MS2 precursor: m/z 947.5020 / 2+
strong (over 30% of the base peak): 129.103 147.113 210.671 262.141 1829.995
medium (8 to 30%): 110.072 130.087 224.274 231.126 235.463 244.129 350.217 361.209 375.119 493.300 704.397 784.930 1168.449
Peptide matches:
1. KHARPNPM[+15.9949]LGTTGGVVDK | good
Modifications: oxidation on M8
Theoretical neutral mass: 1892.9891 Da
Intensity explained: 49%
Source protein: Large ribosomal subunit protein uL24 (rplX, Q0K630)
Protein's organism: Cupriavidus necator
Neutral mass: 1892.989 Da
Marked peaks: 110.072 [immonium H]; 129.103 [y1-H2O]; 130.087 [y1-NH3]; 147.113 [y1]; 244.129 [y2-H2O]; 262.141 [y2]; 361.209 [y3]; 493.300 [b4]; 704.397 [b6]

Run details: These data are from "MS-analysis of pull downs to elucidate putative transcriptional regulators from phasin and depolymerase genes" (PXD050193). Source organism: Cupriavidus necator H16. Recorded for this sample: strain: Re2058/pCB113 (derived from H16); material: promoter pull-down eluate from crude protein extract; medium: mineral salts medium with canola oil and urea; treatment: promoter DNA pull-down. The enzyme used for digestion was trypsin. The instrument in this experiment was Q Exactive HF. Note that fragments of known charge are reported as if singly charged.